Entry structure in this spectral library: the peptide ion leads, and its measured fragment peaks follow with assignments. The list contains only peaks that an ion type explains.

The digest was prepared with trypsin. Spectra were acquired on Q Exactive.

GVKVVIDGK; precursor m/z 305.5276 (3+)
101.11 0.03 immonium K | 129.10 0.44 a2 | 130.09 0.22 y1-NH3 | 147.11 0.43 y1 | 185.16 0.25 internal VI-CO
186.12 0.15 y2-H2O | 201.12 0.06 internal ID-CO | 204.13 1.00 y2 | 213.16 0.06 internal VI | 216.63 0.03 y4++
229.12 0.06 internal ID | 266.16 0.03 y5++ | 301.15 0.12 y3-H2O | 319.16 0.84 y3 | 356.27 0.10 a4
367.23 0.16 b4-NH3 | 384.26 0.66 b4 | 414.23 0.10 y4-H2O | 432.25 0.65 y4 | 465.32 0.02 b5-H2O
483.33 0.10 b5 | 531.32 0.19 y5
Confidence: 0.99

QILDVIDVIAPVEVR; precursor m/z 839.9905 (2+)
175.12 0.10 y1 | 197.13 0.22 internal PV | 201.12 0.09 internal LD-CO | 214.15 0.70 a2 | 224.14 0.11 b2-H2O
229.12 0.19 internal LD | 242.15 0.49 b2 | 274.19 0.18 y2 | 328.19 0.15 internal LDV | 338.21 0.12 b3-NH3
355.23 0.14 b3 | 441.27 0.09 internal ILDV | 443.22 0.08 internal DVID | 453.23 0.46 b4-NH3 | 470.26 0.30 b4
541.33 0.08 a5 | 552.30 0.22 b5-NH3 | 569.33 0.17 b5 | 599.35 0.52 y5 | 670.39 0.60 y6
779.43 0.11 b7-H2O | 783.47 0.77 y7 | 797.44 0.08 b7 | 830.99 0.29 prec-H2O++ | 882.54 0.44 y8
997.57 0.94 y9 | 1110.65 1.00 y10 | 1209.72 0.26 y11 | 1324.75 0.47 y12 | 1437.83 0.54 y13
Confidence: 0.99